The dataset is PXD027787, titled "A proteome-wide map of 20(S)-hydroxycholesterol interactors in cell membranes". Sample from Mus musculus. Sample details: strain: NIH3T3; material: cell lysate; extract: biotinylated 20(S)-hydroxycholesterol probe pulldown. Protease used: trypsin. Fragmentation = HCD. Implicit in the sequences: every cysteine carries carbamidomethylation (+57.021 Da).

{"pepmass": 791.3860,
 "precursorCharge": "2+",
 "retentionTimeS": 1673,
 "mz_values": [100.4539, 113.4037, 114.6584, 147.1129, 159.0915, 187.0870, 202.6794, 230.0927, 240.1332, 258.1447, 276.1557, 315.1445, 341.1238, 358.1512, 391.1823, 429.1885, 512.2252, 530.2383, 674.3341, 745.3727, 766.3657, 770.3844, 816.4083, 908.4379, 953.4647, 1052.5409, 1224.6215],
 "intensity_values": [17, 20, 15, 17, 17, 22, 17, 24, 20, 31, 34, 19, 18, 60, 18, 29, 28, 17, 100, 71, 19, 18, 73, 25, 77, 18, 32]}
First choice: [Carbamyl]-WQATVHAAPSVDEK (fair, 75%)
Observed mass: 1580.757 Da
Fragment matches: 147.1129 is y1; 276.1557 is y2; 391.1823 is y3; 674.3341 is y6; 745.3727 is y7; 816.4083 is y8; 953.4647 is y9; 1052.5409 is y10; 1224.6215 is y12; 230.0927 is b1; 358.1512 is b2; 429.1885 is b3; 530.2383 is b4; 766.3657 is b6; 908.4379 is b8; 258.1447 is y2-H2O; 341.1238 is b2-NH3; 512.2252 is b4-H2O; 240.1332 is internal AAP; 159.0915 is Imm-W